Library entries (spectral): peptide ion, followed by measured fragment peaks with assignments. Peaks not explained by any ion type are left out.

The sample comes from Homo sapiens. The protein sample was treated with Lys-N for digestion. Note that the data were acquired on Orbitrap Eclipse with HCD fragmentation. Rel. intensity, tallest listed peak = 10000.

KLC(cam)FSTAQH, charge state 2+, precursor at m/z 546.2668
156.076   10000 [y1],
850.344   3869 [y7],
267.109   1764 [y2-NH3],
690.321   1735 [y6],
543.251   1725 [y5],
242.187   1438 [b2],
537.755   1304 [precursor-NH3²⁺],
808.387   1223 [b7],
833.337   1209 [y7-NH3],
963.427   1132 [y8],
120.081   1011 [immonium F],
456.220   871 [y4],
266.125   846 [y2-H2O],
284.134   778 [y2],
355.171   760 [y3],
946.422   696 [y8-NH3],
224.176   627 [b2-H2O]
Match confidence: 0.99

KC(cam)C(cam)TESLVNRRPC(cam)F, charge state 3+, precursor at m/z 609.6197
849.876   10000 [y13²⁺],
769.862   4399 [y12²⁺],
603.943   2256 [precursor-NH3³⁺],
689.849   1028 [y11²⁺],
574.803   1008 [y9²⁺],
832.380   736 [y6-NH3],
841.362   656 [y13-NH3²⁺],
931.446   437 [y7-NH3],
579.272   372 [y4],
761.357   299 [y12-NH3²⁺],
133.042   273 [immonium C(cam)],
289.133   265 [b2],
272.106   211 [b2-NH3],
766.291   209 [b6],
603.613   207 [precursor-H2O³⁺],
1131.567   186 [y9-NH3],
120.081   182 [immonium F],
1044.534   180 [y8-NH3]
Match confidence: 0.99